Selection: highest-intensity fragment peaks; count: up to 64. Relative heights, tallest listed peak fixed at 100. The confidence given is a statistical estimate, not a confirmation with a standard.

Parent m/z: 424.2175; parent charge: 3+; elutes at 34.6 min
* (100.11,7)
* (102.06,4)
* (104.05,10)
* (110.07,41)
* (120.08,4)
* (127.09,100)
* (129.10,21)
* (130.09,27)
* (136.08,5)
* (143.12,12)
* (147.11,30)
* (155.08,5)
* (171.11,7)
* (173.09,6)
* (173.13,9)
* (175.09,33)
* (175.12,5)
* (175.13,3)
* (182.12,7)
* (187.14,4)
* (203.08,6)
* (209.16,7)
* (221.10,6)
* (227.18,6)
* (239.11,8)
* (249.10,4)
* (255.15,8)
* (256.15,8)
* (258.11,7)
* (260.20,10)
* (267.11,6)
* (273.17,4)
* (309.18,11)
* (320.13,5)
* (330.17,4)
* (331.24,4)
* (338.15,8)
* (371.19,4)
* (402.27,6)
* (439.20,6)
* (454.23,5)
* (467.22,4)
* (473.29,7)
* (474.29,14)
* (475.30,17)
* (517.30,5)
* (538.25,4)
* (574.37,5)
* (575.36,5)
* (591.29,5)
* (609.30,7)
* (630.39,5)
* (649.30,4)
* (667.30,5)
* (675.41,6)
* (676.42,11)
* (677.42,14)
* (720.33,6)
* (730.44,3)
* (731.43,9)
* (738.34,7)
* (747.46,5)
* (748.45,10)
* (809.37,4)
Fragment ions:
mz,ion
102.06,E immonium
104.05,M immonium
110.07,H immonium
129.10,y1-H2O
130.09,y1-NH3
147.11,y1
175.09,a2
203.08,b2
258.11,int. DAA
260.20,y2
320.13,int. AEH-H2O
330.17,int. TID
331.24,y3
338.15,int. AEH
371.19,int. IDAA
402.27,y4
439.20,int. AEHT
467.22,int. HTID
517.30,y5
630.39,y6
731.43,y7
Hits:
#1 AMAEHTIDAAIK, probability 0.90
Calculated monoisotopic mass: 1269.6387 Da
Precursor mass error: -6.3 ppm
Intensity explained: 39%
Backbone bonds with an ion: 8 of 11
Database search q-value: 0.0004
Protein: Glycerol-3-phosphate dehydrogenase (Gpo1, Q7K569)
Protein positions: 435-446
Taxon: Drosophila melanogaster
Order not shown by the fragments: A1-M2, A3-H5

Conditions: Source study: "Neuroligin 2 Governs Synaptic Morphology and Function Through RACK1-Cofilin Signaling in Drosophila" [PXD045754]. The sample originates from Drosophila melanogaster. Sample details: extract: affinity pull-down. The proteins had been digested by trypsin. Precursors were fragmented using HCD; instrument: Q Exactive.